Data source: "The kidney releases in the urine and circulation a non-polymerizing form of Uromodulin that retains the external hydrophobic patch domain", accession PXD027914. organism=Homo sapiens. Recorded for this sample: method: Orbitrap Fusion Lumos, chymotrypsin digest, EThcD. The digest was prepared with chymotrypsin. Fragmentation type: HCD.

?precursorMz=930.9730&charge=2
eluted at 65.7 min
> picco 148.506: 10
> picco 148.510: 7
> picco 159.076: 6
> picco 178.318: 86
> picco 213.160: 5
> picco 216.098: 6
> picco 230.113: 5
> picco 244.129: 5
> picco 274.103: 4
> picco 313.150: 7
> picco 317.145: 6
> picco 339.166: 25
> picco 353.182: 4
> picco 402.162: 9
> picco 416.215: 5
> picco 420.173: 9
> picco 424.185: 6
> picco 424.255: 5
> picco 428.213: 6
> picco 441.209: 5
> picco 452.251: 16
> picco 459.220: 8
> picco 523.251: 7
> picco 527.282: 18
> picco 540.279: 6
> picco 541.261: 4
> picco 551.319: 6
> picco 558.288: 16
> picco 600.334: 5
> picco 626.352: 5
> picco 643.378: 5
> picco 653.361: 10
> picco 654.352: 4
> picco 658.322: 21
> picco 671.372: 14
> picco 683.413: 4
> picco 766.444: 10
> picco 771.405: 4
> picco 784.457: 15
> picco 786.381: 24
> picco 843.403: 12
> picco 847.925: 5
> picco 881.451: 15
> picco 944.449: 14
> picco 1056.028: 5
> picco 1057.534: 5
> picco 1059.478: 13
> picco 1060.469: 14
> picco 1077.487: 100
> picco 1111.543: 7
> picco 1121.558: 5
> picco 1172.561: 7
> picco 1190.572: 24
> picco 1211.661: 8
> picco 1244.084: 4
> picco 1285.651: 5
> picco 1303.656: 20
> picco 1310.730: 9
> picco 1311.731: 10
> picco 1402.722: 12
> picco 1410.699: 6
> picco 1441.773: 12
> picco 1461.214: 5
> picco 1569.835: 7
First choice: AATSQVLLPSKDVMQGTD
Confidence: 99%
Close rivals: none
Modifications: none; Chemical formula: C78H133N21O29S; Calculated monoisotopic mass: 1859.9299 Da; Error: +0.8 ppm; Bond coverage: 9 of 17; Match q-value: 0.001; Order not fixed by the main ion series: A1-T3, S4-Q5, P9-D12, G16-D18
Matched peaks:
> picco 148.506: 10 [?]
> picco 148.510: 7 [?]
> picco 159.076: 6 [internal GT]
> picco 178.318: 86 [?]
> picco 213.160: 5 [internal VL]
> picco 216.098: 6 [internal SQ]
> picco 230.113: 5 [?]
> picco 244.129: 5 [b3]
> picco 274.103: 4 [y3-18]
> picco 313.150: 7 [b4-18]
> picco 317.145: 6 [internal TSQ]
> picco 339.166: 25 [?]
> picco 353.182: 4 [?]
> picco 402.162: 9 [y4-18]
> picco 416.215: 5 [internal TSQV]
> picco 420.173: 9 [y4]
> picco 424.185: 6 [?]
> picco 424.255: 5 [?]
> picco 428.213: 6 [internal PSKD]
> picco 441.209: 5 [b5-18]
> picco 452.251: 16 [?]
> picco 459.220: 8 [b5]
> picco 523.251: 7 [?]
> picco 527.282: 18 [internal PSKDV]
> picco 540.279: 6 [b6-18]
> picco 541.261: 4 [b6-17]
> picco 551.319: 6 [?]
> picco 558.288: 16 [b6]
> picco 600.334: 5 [?]
> picco 626.352: 5 [?]
> picco 643.378: 5 [a7]
> picco 653.361: 10 [b7-18]
> picco 654.352: 4 [b7-17]
> picco 658.322: 21 [internal PSKDVM]
> picco 671.372: 14 [b7]
> picco 683.413: 4 [?]
> picco 766.444: 10 [b8-18]
> picco 771.405: 4 [?]
> picco 784.457: 15 [b8]
> picco 786.381: 24 [?]
> picco 843.403: 12 [?]
> picco 847.925: 5 [?]
> picco 881.451: 15 [?]
> picco 944.449: 14 [?]
> picco 1056.028: 5 [?]
> picco 1057.534: 5 [?]
> picco 1059.478: 13 [y10-18]
> picco 1060.469: 14 [y10-17]
> picco 1077.487: 100 [y10]
> picco 1111.543: 7 [?]
> picco 1121.558: 5 [?]
> picco 1172.561: 7 [y11-18]
> picco 1190.572: 24 [y11]
> picco 1211.661: 8 [b12]
> picco 1244.084: 4 [?]
> picco 1285.651: 5 [y12-18]
> picco 1303.656: 20 [y12]
> picco 1310.730: 9 [b13]
> picco 1311.731: 10 [b13 13C]
> picco 1402.722: 12 [y13]
> picco 1410.699: 6 [?]
> picco 1441.773: 12 [b14]
> picco 1461.214: 5 [?]
> picco 1569.835: 7 [b15]